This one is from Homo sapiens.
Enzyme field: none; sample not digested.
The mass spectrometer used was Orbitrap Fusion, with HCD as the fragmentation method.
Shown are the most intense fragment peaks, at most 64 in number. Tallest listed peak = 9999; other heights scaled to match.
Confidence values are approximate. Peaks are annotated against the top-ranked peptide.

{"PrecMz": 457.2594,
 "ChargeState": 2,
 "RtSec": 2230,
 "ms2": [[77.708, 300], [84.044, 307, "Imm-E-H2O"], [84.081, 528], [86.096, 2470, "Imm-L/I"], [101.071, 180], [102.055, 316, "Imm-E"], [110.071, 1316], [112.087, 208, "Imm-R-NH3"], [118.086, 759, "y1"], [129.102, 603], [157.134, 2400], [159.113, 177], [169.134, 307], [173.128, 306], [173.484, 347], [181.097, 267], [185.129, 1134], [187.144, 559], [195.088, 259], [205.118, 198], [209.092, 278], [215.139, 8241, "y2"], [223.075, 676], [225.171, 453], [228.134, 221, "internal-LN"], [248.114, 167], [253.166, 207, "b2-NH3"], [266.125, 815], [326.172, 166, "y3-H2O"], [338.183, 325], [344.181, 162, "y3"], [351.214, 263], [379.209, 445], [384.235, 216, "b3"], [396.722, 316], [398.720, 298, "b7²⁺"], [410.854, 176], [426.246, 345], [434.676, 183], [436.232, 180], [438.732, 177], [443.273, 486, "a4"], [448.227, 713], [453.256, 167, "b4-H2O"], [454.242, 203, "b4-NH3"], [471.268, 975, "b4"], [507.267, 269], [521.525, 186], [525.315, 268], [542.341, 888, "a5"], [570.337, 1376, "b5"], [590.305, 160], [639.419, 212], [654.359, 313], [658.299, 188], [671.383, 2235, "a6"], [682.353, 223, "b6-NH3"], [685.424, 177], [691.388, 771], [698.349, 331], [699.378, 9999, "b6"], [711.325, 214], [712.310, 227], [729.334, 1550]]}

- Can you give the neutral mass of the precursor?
  From (m/z − 1.00728) × 2 we get 912.504 Da.

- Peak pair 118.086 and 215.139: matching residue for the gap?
  The spacing comes out at 97.053. That corresponds to proline (P), residue mass 97.053.

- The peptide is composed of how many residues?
  It has 8 residues.

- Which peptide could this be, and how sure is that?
  RLNSVEPV
Confidence: secure

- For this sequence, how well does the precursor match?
  The computed m/z is 457.2587; the error is therefore +1.5 ppm.

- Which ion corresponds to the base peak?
  At m/z 699.378 the ion is b6, which denotes the first 6 residues (RLNSVE), charge 1+.

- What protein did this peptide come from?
  tRNA pseudouridine synthase-like 1 (PUSL1, Q8N0Z8), residues 50 to 57.

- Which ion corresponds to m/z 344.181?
  The peak at m/z 344.181 belongs to y3, i.e. the last 3 residues (EPV), charge 1+.